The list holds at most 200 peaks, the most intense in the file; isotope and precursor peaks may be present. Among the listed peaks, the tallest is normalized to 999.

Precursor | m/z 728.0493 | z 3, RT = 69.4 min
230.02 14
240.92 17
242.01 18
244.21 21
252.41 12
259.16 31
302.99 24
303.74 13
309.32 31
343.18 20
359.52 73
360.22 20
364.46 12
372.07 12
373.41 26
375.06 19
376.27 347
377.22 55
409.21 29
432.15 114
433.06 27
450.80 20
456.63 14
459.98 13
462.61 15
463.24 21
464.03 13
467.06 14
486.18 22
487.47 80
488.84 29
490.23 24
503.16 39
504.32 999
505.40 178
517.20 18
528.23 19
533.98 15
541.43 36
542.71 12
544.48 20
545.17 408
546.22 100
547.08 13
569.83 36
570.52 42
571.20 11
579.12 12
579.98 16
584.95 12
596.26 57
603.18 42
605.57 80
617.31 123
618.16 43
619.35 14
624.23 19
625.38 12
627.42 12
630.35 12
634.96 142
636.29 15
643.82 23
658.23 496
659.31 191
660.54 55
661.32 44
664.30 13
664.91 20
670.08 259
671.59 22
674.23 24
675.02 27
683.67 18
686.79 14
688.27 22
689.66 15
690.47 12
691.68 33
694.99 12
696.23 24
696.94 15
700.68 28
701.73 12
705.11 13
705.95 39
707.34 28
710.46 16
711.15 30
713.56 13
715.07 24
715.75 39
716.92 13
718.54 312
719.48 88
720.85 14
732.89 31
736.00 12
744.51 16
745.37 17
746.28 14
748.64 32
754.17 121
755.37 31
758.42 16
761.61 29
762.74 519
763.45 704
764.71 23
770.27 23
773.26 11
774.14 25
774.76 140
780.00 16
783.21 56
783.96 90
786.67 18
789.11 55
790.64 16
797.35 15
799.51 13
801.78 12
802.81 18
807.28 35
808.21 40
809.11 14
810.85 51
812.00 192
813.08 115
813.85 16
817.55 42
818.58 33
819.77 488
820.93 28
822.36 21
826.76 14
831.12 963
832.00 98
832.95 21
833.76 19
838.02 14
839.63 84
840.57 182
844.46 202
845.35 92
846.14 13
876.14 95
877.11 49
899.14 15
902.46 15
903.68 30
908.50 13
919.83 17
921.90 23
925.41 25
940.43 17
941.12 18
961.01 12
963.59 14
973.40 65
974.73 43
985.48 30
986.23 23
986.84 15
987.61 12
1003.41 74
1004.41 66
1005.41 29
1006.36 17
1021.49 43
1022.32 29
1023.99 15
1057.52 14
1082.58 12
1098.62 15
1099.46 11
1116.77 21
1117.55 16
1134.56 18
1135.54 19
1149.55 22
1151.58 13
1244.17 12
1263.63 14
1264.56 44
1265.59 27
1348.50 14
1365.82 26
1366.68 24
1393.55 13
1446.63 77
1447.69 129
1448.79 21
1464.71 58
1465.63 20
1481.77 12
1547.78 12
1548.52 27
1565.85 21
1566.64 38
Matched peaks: 376.27 y1; 504.32 y2; 617.31 y3; 718.54 y4; 817.55 y5; 541.43 y7(2+); 605.57 y8(2+); 670.08 y9(2+); 762.74 y10(2+); 819.77 y11(2+); 876.14 y12(2+); 302.99 b2; 432.15 b3; 545.17 b4; 658.23 b5; 844.46 b6; 973.40 b7; 487.47 b7(2+); 1264.56 b9; 1464.71 b11; 1565.85 b12; 754.17 y10-H2O(2+); 1447.69 b11-NH3; 831.12 b13-H2O(2+); 774.76 b12-H2O(2+) or b12-NH3(2+); 377.22 y1 M+1; 433.06 b3 M+1; 505.40 y2 M+1; 546.22 b4 M+1; 618.16 y3 M+1; 659.31 b5 M+1; 719.48 y4 M+1; 845.35 b6 M+1; 1265.59 b9 M+1; 1448.79 b11-NH3 M+1; 1465.63 b11 M+1
Rank 1: [Acetyl]-MEELIWEQYTVTLQK[TMT6plex] - confident
Chemical formula: C97[13C]4H157N20[15N]O30S; Monoisotopic mass: 2181.1230 Da; Error: +1.4 ppm; Matched intensity: 58%; Backbone bonds with an ion: 13 of 14; Protein's organism: Homo sapiens; Neutral mass: 2181.126 Da

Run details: Source organism: Homo sapiens. Sample conditions: material: cell line lysate. The protease used was trypsin. Spectra were recorded on Orbitrap Fusion using CID fragmentation. Low-resolution MS/MS; allow 0.5 m/z on fragment masses.